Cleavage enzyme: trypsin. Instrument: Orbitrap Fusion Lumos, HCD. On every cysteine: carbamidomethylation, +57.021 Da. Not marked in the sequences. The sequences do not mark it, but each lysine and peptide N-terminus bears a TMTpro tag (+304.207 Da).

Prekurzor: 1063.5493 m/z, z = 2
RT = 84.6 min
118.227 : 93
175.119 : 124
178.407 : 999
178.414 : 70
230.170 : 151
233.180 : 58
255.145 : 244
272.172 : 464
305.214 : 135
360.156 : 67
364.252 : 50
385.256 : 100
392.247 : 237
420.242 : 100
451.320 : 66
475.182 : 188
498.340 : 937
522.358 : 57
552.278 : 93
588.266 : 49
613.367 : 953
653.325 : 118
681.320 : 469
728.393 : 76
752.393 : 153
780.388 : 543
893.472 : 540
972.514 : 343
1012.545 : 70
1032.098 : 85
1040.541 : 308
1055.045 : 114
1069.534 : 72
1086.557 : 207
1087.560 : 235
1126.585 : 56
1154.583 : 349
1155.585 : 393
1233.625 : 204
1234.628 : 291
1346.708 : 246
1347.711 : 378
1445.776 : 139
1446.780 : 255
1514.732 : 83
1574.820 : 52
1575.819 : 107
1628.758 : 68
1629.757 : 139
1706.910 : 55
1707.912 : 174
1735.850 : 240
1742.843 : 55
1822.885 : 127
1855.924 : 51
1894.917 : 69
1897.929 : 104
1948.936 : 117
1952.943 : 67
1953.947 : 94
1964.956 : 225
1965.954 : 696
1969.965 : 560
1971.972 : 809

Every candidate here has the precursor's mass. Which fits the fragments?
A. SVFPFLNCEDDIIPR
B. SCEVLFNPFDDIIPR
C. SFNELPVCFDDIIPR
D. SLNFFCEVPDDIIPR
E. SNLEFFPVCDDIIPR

The answer is B, SCEVLFNPFDDIIPR.

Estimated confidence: 99%
Assigned peaks:
ion	m/z
y1	175.119
y2	272.172
y3	385.256
y4	498.340
y5	613.367
y6	728.393
y8	972.514
y9	1086.557
y10	1233.625
y11	1346.708
y12	1445.776
y13	1574.820
b1	392.247
b2	552.278
b3	681.320
b4	780.388
b5	893.472
b6	1040.541
b7	1154.583
b11	1628.758
y2-NH3	255.145
y9-NH3	1069.534
a1	364.252
a3	653.325
a4	752.393
a6	1012.545
a7	1126.585
precursor-NH3^2	1055.045
int PFD	360.156
int PFDD	475.182
int PFDDI	588.266
whole tag	305.214
y9 iso1	1087.560
b7 iso1	1155.585
y10 iso1	1234.628
y11 iso1	1347.711